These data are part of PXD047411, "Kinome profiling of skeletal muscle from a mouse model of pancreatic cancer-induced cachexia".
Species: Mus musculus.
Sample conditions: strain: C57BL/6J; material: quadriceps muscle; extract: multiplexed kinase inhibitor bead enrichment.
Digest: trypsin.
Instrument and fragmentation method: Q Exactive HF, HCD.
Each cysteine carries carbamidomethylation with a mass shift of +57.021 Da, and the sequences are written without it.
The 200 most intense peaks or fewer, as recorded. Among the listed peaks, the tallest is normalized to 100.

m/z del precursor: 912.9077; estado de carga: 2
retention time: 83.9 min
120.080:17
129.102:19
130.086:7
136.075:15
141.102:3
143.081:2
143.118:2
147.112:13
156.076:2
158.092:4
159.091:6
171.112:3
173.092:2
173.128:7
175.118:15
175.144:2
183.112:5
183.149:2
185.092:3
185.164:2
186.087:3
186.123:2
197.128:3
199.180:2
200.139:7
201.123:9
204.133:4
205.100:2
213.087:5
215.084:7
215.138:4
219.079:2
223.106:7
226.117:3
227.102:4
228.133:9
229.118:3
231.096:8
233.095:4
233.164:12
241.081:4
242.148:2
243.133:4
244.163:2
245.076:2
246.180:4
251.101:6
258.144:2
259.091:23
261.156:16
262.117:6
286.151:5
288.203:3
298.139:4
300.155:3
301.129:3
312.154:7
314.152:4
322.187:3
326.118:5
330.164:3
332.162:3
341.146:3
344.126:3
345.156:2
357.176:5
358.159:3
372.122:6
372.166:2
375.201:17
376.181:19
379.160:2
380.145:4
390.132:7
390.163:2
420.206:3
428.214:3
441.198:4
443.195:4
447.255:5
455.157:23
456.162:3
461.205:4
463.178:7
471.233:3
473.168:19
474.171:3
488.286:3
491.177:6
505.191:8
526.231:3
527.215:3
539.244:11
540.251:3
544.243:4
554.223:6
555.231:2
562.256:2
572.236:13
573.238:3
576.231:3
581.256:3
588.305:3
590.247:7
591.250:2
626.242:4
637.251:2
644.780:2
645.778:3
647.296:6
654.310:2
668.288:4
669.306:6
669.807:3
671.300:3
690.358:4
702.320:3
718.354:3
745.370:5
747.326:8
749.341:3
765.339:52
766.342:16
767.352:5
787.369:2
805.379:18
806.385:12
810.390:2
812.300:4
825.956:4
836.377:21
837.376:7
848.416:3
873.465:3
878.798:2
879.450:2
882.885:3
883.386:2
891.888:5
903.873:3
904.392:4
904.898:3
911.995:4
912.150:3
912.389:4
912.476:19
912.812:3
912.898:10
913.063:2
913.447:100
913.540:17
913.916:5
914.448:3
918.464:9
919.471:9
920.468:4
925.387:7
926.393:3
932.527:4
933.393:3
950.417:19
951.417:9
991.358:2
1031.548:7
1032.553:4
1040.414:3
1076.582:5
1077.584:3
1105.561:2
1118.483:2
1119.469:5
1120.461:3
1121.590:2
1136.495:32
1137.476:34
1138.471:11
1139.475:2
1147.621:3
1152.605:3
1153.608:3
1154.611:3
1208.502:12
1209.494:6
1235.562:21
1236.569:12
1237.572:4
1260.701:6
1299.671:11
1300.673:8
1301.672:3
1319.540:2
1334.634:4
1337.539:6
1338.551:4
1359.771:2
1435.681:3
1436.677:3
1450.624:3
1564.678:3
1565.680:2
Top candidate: EEMTVVWNAPEYDGGK
Conf.: 99%
Formula: C80H117N19O28S | Calculated mass: 1823.8036 Da | Error: -1.5 ppm | Bond coverage: 14 of 15 | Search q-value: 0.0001 | Protein: Titin (Ttn, A2ASS6) | Protein's organism: Mus musculus | Precursor neutral mass: 1823.801 Da
Annotation: 129.102 -> y_1-H2O, 130.086 -> y_1-NH3, 136.075 -> immonium Y, 147.112 -> y_1, 158.092 -> int(NA-CO), 159.091 -> immonium W, 186.087 -> int(NA), 186.123 -> y_2-H2O, 204.133 -> y_2, 205.100 -> int(MT-CO), 215.084 -> int(MT-H2O), 227.102 -> int(PE), 231.096 -> a_2, 233.095 -> int(MT), 241.081 -> b_2-H2O, 259.091 -> b_2, 261.156 -> y_3, 286.151 -> int(VW), 298.139 -> int(APE), 301.129 -> int(WN), 314.152 -> int(MTV-H2O), 332.162 -> int(MTV), 372.122 -> b_3-H2O, 372.166 -> int(WNA), 376.181 -> y_4, 390.132 -> b_3, 390.163 -> int(PEY), 461.205 -> int(EMTV), 471.233 -> int(VWNA), 473.168 -> b_4-H2O, 474.171 -> b_4-H2O isotope, 491.177 -> b_4, 505.191 -> int(PEYD), 539.244 -> y_5, 540.251 -> y_5 isotope, 562.256 -> a_5, 572.236 -> b_5-H2O, 573.238 -> b_5-H2O isotope, 590.247 -> b_5, 591.250 -> b_5 isotope, 668.288 -> y_6, 671.300 -> b_6-H2O, 747.326 -> y_7-H2O, 765.339 -> y_7, 766.342 -> y_7 isotope, 767.352 -> y_7 2nd isotope, 836.377 -> y_8, 837.376 -> y_8 isotope, 904.392 -> precursor-NH3++, 904.898 -> precursor-NH3++ isotope, 933.393 -> y_9-NH3, 950.417 -> y_9, 951.417 -> y_9 isotope, 1118.483 -> y_10-H2O, 1119.469 -> y_10-NH3, 1136.495 -> y_10, 1235.562 -> y_11, 1236.569 -> y_11 isotope, 1237.572 -> y_11 2nd isotope, 1334.634 -> y_12, 1435.681 -> y_13, 1436.677 -> y_13 isotope
Probably mixed in: ISEISMEVAEPGHVLAGSPPAHLIER (3+, m/z 913.81): 175.118 -> y_1, 201.123 -> b_2, 330.164 -> b_3, 932.527 -> y_8, 1076.582 -> y_10, 1147.621 -> y_11, 1260.701 -> y_12, 1359.771 -> y_13